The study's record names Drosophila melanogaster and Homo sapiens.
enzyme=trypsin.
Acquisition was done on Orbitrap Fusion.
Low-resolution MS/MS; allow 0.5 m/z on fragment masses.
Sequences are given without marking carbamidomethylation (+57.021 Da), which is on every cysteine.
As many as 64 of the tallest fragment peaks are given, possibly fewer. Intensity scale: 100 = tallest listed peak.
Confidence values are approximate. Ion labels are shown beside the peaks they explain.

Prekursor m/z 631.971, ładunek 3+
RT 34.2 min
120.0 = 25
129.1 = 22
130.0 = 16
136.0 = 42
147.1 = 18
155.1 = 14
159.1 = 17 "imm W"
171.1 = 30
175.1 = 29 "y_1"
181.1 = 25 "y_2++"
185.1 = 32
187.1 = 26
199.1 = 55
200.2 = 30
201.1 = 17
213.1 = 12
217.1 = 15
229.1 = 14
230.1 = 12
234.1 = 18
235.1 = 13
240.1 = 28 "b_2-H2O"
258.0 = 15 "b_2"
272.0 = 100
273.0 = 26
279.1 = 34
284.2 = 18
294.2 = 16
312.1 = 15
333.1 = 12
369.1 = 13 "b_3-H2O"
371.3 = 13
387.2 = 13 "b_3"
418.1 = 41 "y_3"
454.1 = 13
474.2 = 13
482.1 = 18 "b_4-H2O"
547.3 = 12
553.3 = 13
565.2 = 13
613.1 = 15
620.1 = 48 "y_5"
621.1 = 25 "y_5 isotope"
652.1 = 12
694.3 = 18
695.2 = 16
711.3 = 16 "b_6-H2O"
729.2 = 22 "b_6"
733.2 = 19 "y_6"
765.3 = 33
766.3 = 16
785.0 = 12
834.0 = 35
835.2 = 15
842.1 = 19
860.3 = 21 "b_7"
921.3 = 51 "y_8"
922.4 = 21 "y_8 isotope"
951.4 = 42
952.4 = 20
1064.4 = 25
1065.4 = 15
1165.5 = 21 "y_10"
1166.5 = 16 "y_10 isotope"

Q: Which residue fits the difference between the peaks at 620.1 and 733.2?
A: Observed 113.1, residue mass 113.1, matched to leucine or isoleucine (L/I).

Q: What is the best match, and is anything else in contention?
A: EQELTQMISTLSDGWR
Confidence in the match: almost certain, 99%

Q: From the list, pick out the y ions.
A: y1, y2, y3, y5, y6, y8 and y10.

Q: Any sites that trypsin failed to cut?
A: No site was missed.